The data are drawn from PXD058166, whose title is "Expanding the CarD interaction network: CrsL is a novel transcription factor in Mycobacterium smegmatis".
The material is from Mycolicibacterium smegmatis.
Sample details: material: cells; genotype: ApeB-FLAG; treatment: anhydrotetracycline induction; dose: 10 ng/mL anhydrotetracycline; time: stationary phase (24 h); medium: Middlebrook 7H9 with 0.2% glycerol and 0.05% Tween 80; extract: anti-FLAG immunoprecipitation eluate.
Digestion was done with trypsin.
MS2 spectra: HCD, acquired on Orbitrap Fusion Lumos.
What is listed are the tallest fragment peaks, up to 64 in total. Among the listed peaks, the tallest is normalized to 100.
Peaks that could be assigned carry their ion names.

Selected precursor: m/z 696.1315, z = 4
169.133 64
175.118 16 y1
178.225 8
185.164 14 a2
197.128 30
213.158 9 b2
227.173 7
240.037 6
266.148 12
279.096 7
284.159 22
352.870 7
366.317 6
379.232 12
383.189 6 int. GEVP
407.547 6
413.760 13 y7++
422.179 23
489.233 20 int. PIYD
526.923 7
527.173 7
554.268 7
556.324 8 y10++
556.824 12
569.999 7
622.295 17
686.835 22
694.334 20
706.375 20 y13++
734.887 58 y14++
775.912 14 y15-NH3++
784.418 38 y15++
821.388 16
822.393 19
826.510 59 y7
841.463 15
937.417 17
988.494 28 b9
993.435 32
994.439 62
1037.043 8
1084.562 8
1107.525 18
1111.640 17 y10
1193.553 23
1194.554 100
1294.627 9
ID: LVGETPIYDIIVGNGEGEVPLAKLER [0.90]
Modified residues: none
Calculated mass: 2780.4960 Da
Matched intensity: 34%
Backbone bonds with an ion: 8 of 25
Protein: Conserved transmembrane protein (MSMEI_4186, I7FPJ5)
Protein positions: 171-196
Species: Mycolicibacterium smegmatis
Neutral mass: 2780.497 Da
Residues whose order the peaks leave open: L1-V2, G3-D9, N14-E16, G17-V19, P20-E25